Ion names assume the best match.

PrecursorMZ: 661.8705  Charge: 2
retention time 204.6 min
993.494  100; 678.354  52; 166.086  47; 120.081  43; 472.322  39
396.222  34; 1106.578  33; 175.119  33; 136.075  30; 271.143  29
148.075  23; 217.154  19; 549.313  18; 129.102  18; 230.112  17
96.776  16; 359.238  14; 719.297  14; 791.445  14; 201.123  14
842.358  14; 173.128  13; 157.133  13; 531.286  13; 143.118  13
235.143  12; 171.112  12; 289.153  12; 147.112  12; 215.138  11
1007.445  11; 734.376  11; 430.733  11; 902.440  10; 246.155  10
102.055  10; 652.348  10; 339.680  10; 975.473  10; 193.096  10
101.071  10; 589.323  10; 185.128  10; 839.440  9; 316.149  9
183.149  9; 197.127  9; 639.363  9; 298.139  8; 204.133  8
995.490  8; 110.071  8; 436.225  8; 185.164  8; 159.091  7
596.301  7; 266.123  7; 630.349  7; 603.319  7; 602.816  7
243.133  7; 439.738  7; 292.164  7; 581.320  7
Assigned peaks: 217.154 = y2+ +VV, 266.123 = b2+ +HQ, 436.225 = b4+ +VA, 549.313 = b5+ +L, 678.354 = b6+ +E, 339.680 = b6++, 791.445 = b7+ +L, 396.222 = b7++, 439.738 = b8++ +S, 993.494 = b9+ +D, 1106.578 = b10+ +L, 430.733 = b8-H2O++, 975.473 = b9-H2O+, 298.139 = int. LSD-H2O, 316.149 = int. LSD, 101.071 = imm. Q, 102.055 = imm. E, 110.071 = imm. H
Interpretation: HQVALELSDLVV
Confidence in the match: 99%
Runners-up: none found
Modifications: none
Monoisotopic mass: 1321.7242 Da
Matched intensity: 36%
Bond coverage: 8 of 11
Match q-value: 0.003
Neutral mass: 1321.726 Da
Stretches of unproven order: H1-Q2, V3-A4

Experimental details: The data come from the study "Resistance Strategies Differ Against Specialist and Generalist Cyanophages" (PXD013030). Recorded for this sample: organism: Synechococcus; treatment: cyanophage infection. The digesting enzyme was trypsin. Spectra from Q Exactive, fragmentation method HCD.